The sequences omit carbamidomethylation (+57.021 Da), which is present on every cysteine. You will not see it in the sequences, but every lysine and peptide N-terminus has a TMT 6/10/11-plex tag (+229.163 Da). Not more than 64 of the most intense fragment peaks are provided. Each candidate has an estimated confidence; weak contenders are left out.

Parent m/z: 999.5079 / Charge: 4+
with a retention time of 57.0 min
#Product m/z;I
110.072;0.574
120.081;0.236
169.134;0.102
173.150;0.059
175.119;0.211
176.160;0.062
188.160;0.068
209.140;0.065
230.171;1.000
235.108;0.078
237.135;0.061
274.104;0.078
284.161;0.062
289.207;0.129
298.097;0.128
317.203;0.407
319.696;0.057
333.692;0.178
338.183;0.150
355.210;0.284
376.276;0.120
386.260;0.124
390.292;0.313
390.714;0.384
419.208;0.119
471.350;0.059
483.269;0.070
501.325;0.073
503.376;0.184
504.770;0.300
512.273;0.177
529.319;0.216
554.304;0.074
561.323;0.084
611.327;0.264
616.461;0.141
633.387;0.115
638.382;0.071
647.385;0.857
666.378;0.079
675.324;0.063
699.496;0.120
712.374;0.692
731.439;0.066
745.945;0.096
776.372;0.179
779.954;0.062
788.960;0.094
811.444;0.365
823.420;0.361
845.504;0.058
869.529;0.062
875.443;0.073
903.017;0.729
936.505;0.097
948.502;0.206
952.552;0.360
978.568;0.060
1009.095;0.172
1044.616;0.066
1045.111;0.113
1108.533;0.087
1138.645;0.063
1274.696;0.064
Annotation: 175.119: y1+ +R | 419.208: y3+ +PM[+15.9949] | 675.324: y6+ +GAQ | 776.372: y7+ +T | 875.443: y8+ +V | 317.203: b1+ +S | 561.323: b3+ +PF | 823.420: b5+ +FD | 936.505: b6+ +I | 647.385: b7++ +K | 788.960: b10++ +PVS | 845.504: b11++ +I | 903.017: b12++ +D | 952.552: b13++ +V | 1009.095: b14++ +I | 1044.616: b15++ +A | 355.210: y3-CH4SO+ | 483.269: y4-CH4SO+ | 554.304: y5-CH4SO+ | 611.327: y6-CH4SO+ | 712.374: y7-CH4SO+ | 811.444: y8-CH4SO+ | 948.502: y9-CH4SO+ | 1108.533: y10-CH4SO+ | 638.382: b7-H2O++ | 779.954: b10-H2O++ | 289.207: a1+ | 386.260: a2+ | 209.140: int(HV-CO) | 237.135: int(HV) | 274.104: int(GES) | 284.161: int(PVS) | 298.097: int(CH) | 338.183: int(HVT) | 471.350: int(IK) | 512.273: int(PVSID) | 110.072: H immonium | 120.081: F immonium | 230.171: intact tag | 1045.111: b15++ 13C
Peptide call: SPFFDIKPVSIDVIAGESADFECHVTGAQPM[+15.9949]R [99%]
Theoretical neutral mass: 3994.0011 Da
Precursor mass error: +0.4 ppm
Intensity explained: 75%
Cleavages seen: 16 of 31
Protein: Titin (Ttn, A2ASS6)
Position in protein: 7158-7189
Neutral mass: 3994.002 Da

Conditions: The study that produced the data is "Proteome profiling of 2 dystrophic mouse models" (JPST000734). The analysed material came from Mus musculus. Conditions of this sample: strain: C57BL/6 background; material: tibialis anterior muscle; health: mixed: healthy and Duchenne muscular dystrophy models; multiplexed genotypes: wild type, mdx, mdx52 (3 mice each); fraction: IEF fraction 47. Cleavage enzyme: trypsin. Note that the data were acquired on Q Exactive with HCD fragmentation.